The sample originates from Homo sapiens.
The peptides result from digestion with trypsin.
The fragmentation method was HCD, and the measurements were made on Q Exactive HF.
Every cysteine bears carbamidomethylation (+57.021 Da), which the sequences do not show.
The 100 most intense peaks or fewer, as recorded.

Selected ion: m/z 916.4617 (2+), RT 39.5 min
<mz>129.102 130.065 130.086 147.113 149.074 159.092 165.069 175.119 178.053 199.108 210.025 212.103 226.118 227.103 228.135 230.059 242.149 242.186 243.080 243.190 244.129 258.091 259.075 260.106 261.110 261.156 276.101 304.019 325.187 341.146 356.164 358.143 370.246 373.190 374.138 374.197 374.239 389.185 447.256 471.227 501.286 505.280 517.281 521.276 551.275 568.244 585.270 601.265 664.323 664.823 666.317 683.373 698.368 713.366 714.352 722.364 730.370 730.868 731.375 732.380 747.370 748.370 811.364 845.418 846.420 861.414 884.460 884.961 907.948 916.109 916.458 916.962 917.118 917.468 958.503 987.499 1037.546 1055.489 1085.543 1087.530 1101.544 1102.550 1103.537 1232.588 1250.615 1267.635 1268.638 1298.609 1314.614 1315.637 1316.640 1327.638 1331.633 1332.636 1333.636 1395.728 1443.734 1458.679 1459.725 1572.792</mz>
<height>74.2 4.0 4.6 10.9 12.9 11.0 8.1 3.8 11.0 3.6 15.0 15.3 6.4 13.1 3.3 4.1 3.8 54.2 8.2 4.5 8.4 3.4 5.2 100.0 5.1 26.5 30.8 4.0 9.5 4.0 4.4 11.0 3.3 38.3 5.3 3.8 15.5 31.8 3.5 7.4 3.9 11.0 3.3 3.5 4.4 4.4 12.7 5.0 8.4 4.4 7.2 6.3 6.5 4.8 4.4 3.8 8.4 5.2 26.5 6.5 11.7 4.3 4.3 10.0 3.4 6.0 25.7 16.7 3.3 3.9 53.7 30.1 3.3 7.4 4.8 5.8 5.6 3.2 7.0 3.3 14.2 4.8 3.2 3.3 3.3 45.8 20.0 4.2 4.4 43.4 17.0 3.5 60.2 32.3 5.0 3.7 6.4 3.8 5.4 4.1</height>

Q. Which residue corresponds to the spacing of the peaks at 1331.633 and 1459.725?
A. Taking the difference yields 128.092, in agreement with lysine (K), residue mass 128.095.

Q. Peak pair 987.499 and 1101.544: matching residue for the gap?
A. The step is 114.045; asparagine (N) has residue mass 114.043 and matches it.

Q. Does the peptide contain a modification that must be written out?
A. Yes, the peptide bears oxidation on M6.

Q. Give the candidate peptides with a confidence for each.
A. MQLKPM[+15.9949]EINPEMLNK
Probability: 99%
Other candidates: none

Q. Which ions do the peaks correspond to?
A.
y1-H2O 129.102
y1-NH3 130.086
y1 147.113
int(PE-CO) 199.108
int(NP) 212.103
int(PE) 227.103
int(IN) 228.135
int(QL) 242.149
int(LK) 242.186
b2-NH3 243.080
int(LK)+i 243.190
y2-NH3 244.129
b2 260.106
b2+i 261.110
y2 261.156
int(INP) 325.187
int(NPE) 341.146
b3-NH3 356.164
int(PEM) 358.143
int(QLK) 370.246
b3 373.190
int(PM[+15.9949]E) 374.138
b3+i 374.197
y3 374.239
int(PEML) 471.227
b4 501.286
y4 505.280
b9²⁺ 551.275
int(PEMLN) 585.270
int(PM[+15.9949]EIN) 601.265
b11²⁺ 664.323
b11²⁺+i 664.823
y11²⁺ 666.317
y12-CH4SO²⁺ 698.368
y6-H2O 713.366
y6-NH3 714.352
y12²⁺ 730.370
y12²⁺+i 730.868
y6 731.375
y6+i 732.380
y7 845.418
y7+i 846.420
p-CH4SO²⁺ 884.460
p-CH4SO²⁺+i 884.961
p-NH3²⁺ 907.948
p²⁺ 916.458
p²⁺+i 916.962
p²⁺+2i 917.468
y8 958.503
b8 987.499
b9-CH4SO 1037.546
b9 1101.544
b9+i 1102.550
y11-CH4SO 1267.635
y11-CH4SO+i 1268.638
y11-NH3 1314.614
b11 1327.638
y11 1331.633
y11+i 1332.636
y11+2i 1333.636
y12-CH4SO 1395.728
b12 1458.679
y12 1459.725

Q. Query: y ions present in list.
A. y1, y2, y3, y4, y6, y7, y8, y11 and y12.

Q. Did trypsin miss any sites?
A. None were missed.

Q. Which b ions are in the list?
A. b2, b3, b4, b8, b9, b11 and b12.